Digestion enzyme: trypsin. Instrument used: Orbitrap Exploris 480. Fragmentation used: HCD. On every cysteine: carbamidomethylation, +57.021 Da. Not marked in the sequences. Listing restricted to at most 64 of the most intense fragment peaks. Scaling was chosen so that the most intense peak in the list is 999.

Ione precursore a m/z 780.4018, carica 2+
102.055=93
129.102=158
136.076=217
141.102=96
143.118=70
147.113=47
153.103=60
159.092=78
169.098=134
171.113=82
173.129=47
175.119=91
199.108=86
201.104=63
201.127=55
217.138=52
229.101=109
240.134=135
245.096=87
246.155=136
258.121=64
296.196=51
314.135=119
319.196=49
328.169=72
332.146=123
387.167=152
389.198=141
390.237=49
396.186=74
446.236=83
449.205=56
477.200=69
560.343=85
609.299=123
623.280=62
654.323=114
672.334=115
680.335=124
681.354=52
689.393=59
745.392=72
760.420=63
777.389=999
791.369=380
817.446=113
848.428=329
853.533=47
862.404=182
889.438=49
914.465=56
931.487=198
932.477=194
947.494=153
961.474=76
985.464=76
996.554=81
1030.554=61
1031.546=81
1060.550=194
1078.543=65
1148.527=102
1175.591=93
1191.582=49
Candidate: WAELPAFPSM[Oxidation]PVAK 90%
Formula: C74H110N16O19S; Theoretical neutral mass: 1558.7854 Da; Precursor mass error: +2.3 ppm; Intensity explained: 13%; Bonds covered: 5 of 13; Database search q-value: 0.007; Measured neutral mass: 1558.789 Da; Residues whose order the peaks leave open: W1-A2, P5-F7, P8-A13
Interpreted peaks: 147.113 (y1) | 745.392 (y7) | 1060.550 (y10) | 258.121 (b2) | 387.167 (b3) | 129.102 (y1-H2O) | 201.127 (y2-NH3) | 996.554 (y10-CH4SO) | 102.055 (imm. E) | 159.092 (imm. W)
Probable co-eluting peptide: EKWDLPTDYPM[Oxidation]VAPAYAEAR (3+), giving 175.119 (y1) | 246.155 (y2) | 446.236 (y4) | 609.299 (y5) | 672.334 (b5) | 680.335 (y6) | 777.389 (y7) | 848.428 (y8) | 947.494 (y9) | 985.464 (b8) | 1148.527 (b9) | 1191.582 (y11)